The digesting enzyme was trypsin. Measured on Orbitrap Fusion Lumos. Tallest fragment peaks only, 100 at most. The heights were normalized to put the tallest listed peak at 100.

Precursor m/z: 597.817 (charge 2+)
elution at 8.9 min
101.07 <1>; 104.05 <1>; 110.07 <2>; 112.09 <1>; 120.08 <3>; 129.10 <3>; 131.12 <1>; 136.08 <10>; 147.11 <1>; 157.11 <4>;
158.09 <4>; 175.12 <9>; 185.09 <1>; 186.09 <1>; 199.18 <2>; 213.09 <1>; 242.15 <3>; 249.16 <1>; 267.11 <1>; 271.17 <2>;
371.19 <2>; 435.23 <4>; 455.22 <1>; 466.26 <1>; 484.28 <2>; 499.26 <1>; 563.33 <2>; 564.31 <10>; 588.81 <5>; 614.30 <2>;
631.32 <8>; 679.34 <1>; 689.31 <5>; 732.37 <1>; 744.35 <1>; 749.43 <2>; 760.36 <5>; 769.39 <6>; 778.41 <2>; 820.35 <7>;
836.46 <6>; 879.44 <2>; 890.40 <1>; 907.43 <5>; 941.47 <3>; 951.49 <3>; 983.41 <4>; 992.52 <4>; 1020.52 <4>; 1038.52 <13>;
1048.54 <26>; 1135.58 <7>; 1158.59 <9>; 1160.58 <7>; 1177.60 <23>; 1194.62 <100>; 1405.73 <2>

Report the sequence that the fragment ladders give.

From precursor m/z 597.817 and charge 2+, the neutral mass comes to 1193.619 Da.

y series, read from the C-terminus, starting from water plus a proton (19.018):
y1 175.12: +156.10 = R
y(n) 564.31: +389.19 = an unassigned stretch
y(n) 679.34: +115.03 = D
y(n) 778.41: +99.07 = V
y(n) 941.47: +163.06 = Y
y(n) 1038.52: +97.05 = P
Remaining mass between the last y ion and MH+: 156.11 = R

The b ions, taken from the N-terminus, build up from a proton (1.007):
b(n) 631.32: +630.31 = an unassigned stretch
b(n) 760.36: +129.04 = E
b(n) 907.43: +147.07 = F
b(n) 1020.52: +113.09 = L/I
The last b ion falls 156.10 short of MH+ minus water, which corresponds to R

We match the spectrum to RPYVDEFLR, calculated mass 1193.619 Da. The mass differences alone cannot distinguish L from I.

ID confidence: high, 99%
Explained peaks: y1+ 175.12 | y4+ 564.31 | y5+ 679.34 | y6+ 778.41 | y7+ 941.47 | y8+ 1038.52 | b5+ 631.32 | b6+ 760.36 | b7+ 907.43 | b8+ 1020.52 | y1-H2O+ 157.11 | y1-NH3+ 158.09 | y2-NH3+ 271.17 | b4-NH3+ 499.26 | b5-NH3+ 614.30 | b7-NH3+ 890.40 | a6+ 732.37 | a8+ 992.52 | parent-H2O++ 588.81 | parent+ 1194.62 | immonium R-NH3 112.09 | immonium F 120.08 | immonium Y 136.08